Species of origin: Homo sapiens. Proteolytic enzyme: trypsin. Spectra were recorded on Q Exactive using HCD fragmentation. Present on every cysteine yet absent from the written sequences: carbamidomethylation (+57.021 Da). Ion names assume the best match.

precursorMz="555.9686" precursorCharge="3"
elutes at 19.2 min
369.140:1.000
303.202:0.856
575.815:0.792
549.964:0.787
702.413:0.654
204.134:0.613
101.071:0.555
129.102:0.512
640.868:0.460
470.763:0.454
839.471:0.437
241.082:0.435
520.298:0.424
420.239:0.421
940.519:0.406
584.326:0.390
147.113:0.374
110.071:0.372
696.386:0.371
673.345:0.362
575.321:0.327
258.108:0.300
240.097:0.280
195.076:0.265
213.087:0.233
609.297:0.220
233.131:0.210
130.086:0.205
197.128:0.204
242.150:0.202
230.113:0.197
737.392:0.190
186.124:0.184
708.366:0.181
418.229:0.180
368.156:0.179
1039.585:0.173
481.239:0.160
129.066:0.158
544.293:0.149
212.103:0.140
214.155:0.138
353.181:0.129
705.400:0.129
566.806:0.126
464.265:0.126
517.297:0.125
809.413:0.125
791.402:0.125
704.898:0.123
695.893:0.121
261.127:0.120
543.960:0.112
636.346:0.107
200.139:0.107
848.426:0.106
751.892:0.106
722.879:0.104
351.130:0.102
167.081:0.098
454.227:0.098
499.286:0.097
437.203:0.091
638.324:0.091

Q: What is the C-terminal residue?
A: Lysine, K.

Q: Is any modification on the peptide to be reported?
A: No modification to report.

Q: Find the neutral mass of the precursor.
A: From (m/z − 1.00728) × 3 we get 1664.884 Da.

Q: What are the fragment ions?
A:
y1+: 147.113
y2+: 204.134
y3+: 303.202
y4+: 418.229
y5+: 517.297
y7+: 702.413
y8+: 839.471
y8++: 420.239
y9+: 940.519
y9++: 470.763
y10+: 1039.585
y10++: 520.298
y11++: 584.326
y12++: 640.868
y13++: 704.898
b2+: 258.108
y1-H2O+: 129.102
y1-NH3+: 130.086
y2-H2O+: 186.124
y5-H2O+: 499.286
y11-H2O++: 575.321
y11-NH3++: 575.815
y13-H2O++: 695.893
y13-NH3++: 696.386
b2-H2O+: 240.097
b2-NH3+: 241.082
b3-H2O+: 368.156
b3-NH3+: 369.140
b4-H2O+: 481.239
b5-H2O+: 609.297
b6-H2O+: 708.366
b7-H2O+: 809.413
b12-H2O++: 673.345
b13-H2O++: 722.879
a1+: 101.071
a2+: 230.113
precursor-H2O+++: 549.964
int. QI-CO: 214.155
int. QI: 242.150
imm H: 110.071
y13++ M+1: 705.400

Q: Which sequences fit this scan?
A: QEQIQVTHGKVDVGK [0.99]